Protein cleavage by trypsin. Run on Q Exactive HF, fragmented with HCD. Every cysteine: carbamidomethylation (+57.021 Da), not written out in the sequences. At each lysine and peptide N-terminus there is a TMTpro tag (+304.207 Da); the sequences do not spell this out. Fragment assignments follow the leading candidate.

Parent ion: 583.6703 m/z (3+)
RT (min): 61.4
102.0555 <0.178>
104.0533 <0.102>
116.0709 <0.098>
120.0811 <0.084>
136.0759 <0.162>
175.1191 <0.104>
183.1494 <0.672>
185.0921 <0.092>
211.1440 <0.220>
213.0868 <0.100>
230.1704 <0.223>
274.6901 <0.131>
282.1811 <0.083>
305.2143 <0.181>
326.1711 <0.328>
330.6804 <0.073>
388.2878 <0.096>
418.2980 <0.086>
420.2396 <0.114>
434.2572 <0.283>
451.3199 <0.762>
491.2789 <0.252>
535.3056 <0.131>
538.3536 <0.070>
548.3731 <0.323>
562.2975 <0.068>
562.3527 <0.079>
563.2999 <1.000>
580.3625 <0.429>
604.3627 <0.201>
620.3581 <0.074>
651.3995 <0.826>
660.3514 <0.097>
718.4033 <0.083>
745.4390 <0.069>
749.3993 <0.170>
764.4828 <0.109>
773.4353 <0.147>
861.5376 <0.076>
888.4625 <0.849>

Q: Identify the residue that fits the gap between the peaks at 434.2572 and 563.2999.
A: Delta = 129.0427; match: glutamate (E) (residue mass 129.0426).

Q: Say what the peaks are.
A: 451.32 = y1 +K | 580.36 = y2 +E | 651.40 = y3 +A | 764.48 = y4 +I | 861.54 = y5 +P | 434.26 = b1 +E | 563.30 = b2 +E | 660.35 = b3 +P | 773.44 = b4 +L | 888.46 = b5 +D | 562.35 = y2-H2O | 535.31 = a2 | 745.44 = a4 | 183.15 = internal PL-CO | 185.09 = internal DP-CO | 211.14 = internal PL | 213.09 = internal DP | 282.18 = internal PIA | 326.17 = internal PLD | 102.06 = immonium E | 305.21 = whole tag

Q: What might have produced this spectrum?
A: EEPLDPIAEK
Estimated probability: 99%
Alternatives: none found

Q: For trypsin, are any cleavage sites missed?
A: Missed cleavages: none.